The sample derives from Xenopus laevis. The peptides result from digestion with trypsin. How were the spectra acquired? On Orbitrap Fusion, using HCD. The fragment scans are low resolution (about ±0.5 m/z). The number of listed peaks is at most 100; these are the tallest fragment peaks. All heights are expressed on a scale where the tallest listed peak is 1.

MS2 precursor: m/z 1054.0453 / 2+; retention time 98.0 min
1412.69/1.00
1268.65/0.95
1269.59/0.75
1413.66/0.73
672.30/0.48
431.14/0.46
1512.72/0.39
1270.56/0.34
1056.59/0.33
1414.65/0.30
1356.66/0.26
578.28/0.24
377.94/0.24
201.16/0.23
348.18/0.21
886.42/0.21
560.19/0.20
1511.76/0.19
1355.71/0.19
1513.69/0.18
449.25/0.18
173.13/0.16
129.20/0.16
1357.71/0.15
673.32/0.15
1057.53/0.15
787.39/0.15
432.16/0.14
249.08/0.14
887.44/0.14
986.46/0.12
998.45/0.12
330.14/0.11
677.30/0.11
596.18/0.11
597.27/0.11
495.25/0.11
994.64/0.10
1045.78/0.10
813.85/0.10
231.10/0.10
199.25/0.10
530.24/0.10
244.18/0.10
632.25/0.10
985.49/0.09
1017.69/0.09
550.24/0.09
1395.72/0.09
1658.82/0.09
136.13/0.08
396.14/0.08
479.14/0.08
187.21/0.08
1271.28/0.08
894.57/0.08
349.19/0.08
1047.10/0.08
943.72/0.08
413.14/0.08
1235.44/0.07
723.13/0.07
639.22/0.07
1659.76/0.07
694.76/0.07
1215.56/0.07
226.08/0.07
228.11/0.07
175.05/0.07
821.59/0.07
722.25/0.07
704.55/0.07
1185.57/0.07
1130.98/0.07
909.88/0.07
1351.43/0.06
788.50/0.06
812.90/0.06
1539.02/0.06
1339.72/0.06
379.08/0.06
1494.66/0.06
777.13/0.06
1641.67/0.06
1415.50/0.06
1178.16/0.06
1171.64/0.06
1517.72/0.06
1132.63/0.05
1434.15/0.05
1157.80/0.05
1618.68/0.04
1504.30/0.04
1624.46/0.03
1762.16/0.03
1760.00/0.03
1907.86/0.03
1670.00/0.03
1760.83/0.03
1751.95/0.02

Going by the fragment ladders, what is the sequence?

For precursor m/z 1054.0453 and charge 2+: neutral mass 2106.076 Da.

The y series is read from the C-terminus and starts from water plus a proton (19.018):
y1 175.05: +156.03 = R
y 431.14: +256.09 = maybe K/Q + K/Q
y 672.30: +241.16 = tentatively K/Q + L/I, order unknown
y 787.39: +115.09 = D
y 886.42: +99.03 = V
y 985.49: +99.07 = V
y 1056.59: +71.10 = A
y 1171.64: +115.05 = D
y 1268.65: +97.01 = P
y 1355.71: +87.06 = S
y 1412.69: +56.98 = G
y 1511.76: +99.07 = V
y 1658.82: +147.06 = F
y 1760.00: +101.18 = T
Subtract the last y ion from the whole peptide (MH+): 347.08 = a gap, not read here

b ions: N-terminus first, starting mass one proton (1.007):
b2 201.16: +200.15 = tentatively A + E, or C + P, or L/I + S, or T + V, order unknown
b3 348.18: +147.02 = F
b4 449.25: +101.07 = T
b5 596.18: +146.93 = F

These singly charged ions give only part of the sequence: [200.15]FTFVGSPDAVVD[241.16][256.09]R.

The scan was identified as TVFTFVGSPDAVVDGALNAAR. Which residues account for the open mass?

- TV: calculated 200.116, observed 200.15
- GAL: calculated 241.143, observed 241.16
- NAA: calculated 256.117, observed 256.09
Total: 2106.075 Da calculated, 2106.076 Da from the precursor.

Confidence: near certain
What each peak is: 1412.69 y15+, 1268.65 y13+, 1269.59 y13+ isotope, 1413.66 y15+ isotope, 672.30 y7+, 431.14 y4+, 1056.59 y11+, 578.28 b5-H2O+, 201.16 b2+, 348.18 b3+, 886.42 y9+, 1511.76 y16+, 1355.71 y14+, 449.25 b4+, 173.13 a2+, 673.32 y7+ isotope, 1057.53 y11+ isotope, 787.39 y8+, 432.16 y4+ isotope, 887.44 y9+ isotope, 330.14 b3-H2O+, 677.30 b6-H2O+, 596.18 b5+, 994.64 y20-H2O++, 1045.78 prec-NH3++, 985.49 y10+, 1395.72 y15-NH3+, 1658.82 y17+, 413.14 y4-H2O+, 1659.76 y17+ isotope, 228.11 y2-H2O+, 175.05 y1+, 788.50 y8+ isotope, 1494.66 y16-NH3+, 1171.64 y12+, 1760.00 y18+, 1760.83 y18+ isotope